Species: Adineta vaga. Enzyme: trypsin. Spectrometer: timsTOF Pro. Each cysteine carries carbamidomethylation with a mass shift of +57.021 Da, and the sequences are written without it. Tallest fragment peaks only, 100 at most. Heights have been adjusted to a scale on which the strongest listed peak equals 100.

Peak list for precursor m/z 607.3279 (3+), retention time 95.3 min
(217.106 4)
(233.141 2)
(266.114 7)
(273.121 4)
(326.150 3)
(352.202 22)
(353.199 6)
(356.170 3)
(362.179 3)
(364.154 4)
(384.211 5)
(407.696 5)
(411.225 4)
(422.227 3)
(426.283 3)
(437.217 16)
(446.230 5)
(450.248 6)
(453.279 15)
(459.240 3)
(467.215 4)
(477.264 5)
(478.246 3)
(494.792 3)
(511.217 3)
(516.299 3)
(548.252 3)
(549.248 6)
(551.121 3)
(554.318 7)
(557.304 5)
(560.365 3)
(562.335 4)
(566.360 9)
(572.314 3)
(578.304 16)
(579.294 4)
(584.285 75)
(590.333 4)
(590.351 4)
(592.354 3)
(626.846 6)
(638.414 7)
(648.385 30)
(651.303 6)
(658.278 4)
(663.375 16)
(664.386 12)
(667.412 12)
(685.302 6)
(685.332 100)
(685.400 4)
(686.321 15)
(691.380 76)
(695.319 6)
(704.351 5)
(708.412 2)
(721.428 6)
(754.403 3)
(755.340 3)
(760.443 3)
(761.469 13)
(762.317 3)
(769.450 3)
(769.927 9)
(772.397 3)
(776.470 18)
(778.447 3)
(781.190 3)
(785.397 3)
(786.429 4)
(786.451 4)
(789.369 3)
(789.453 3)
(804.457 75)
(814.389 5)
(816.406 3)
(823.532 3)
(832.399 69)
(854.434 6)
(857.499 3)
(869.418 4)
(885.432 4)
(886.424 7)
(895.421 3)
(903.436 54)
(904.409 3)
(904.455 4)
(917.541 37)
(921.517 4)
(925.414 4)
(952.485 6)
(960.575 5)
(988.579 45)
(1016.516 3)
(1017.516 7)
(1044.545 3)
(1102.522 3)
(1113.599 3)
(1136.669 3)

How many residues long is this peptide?
It contains 15 residues.

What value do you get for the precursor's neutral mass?
1818.962 Da; that is (m/z − 1.00728) times 3.

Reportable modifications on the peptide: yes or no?
No modification to report.

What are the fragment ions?
| m/z | ion |
|---|---|
| 437.217 | y(3) |
| 584.285 | y(4) |
| 685.332 | y(5) |
| 832.399 | y(6) |
| 903.436 | y(7) |
| 1016.516 | y(8) |
| 352.202 | b(3) |
| 578.304 | b(5) |
| 691.380 | b(6) |
| 804.457 | b(7) |
| 917.541 | b(8) |
| 988.579 | b(9) |
| 494.792 | b(9)^2 |
| 273.121 | y(2)-NH3 |
| 814.389 | y(6)-H2O |
| 407.696 | y(6)-H2O^2 |
| 885.432 | y(7)-H2O |
| 886.424 | y(7)-NH3 |
| 786.451 | b(7)-H2O |
| 776.470 | a(7) |
| 511.217 | TFFD internal |

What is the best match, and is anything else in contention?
{"TIHPELLLAFTFFDR": 0.99}

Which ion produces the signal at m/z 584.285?
Assignment for m/z 584.285: y(4), i.e. the last 4 residues (FFDR), charge 1+.

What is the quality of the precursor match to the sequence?
A theoretical m/z of 607.3296 puts the error at -2.7 ppm.

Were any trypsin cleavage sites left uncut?
Missed cleavages: none.